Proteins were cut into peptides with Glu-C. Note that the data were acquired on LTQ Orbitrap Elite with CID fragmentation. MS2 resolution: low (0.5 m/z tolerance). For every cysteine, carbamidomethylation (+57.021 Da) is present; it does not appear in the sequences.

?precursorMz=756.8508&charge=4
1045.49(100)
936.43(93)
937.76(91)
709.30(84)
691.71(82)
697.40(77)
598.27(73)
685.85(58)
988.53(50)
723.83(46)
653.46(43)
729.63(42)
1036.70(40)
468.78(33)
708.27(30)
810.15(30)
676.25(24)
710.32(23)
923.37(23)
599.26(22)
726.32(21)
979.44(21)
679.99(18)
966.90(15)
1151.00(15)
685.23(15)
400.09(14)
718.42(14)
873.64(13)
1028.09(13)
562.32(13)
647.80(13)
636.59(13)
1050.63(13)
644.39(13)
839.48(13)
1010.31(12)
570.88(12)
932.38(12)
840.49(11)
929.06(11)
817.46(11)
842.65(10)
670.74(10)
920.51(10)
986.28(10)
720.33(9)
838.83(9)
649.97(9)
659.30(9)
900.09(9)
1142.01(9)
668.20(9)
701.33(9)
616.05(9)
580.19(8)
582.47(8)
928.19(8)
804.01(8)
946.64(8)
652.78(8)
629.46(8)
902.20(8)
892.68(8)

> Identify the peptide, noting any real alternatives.
KDFDVLVDHAMKDACGATNPIQPTHDE
Reliability: very high
Not ruled out: nothing close

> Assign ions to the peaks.
y3: 400.09
y8++: 468.78
b10++: 570.88
y5: 598.27
y5 isotope: 599.26
b11++: 636.59
b19+++: 697.40
b6-NH3: 701.33
b6: 718.42
y13++: 720.33
y6: 726.32
b20+++: 729.63
b22+++: 810.15
b7: 817.46
y7: 839.48
b15++: 873.64
b16-H2O++: 892.68
b16++: 902.20
b8: 932.38
y8: 936.43
b17++: 937.76
y9: 1050.63

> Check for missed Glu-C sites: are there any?
No, none.

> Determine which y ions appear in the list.
y3, y5, y6, y7, y8, y9 and y13.

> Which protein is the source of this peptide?
Alcohol dehydrogenase 4 (adh4, Q09669), residues 387 to 413.

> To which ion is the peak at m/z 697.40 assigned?
The ion at m/z 697.40 is b19+++, corresponding to the first 19 residues (KDFDVLVDHAMKDACGATN), charge 3+.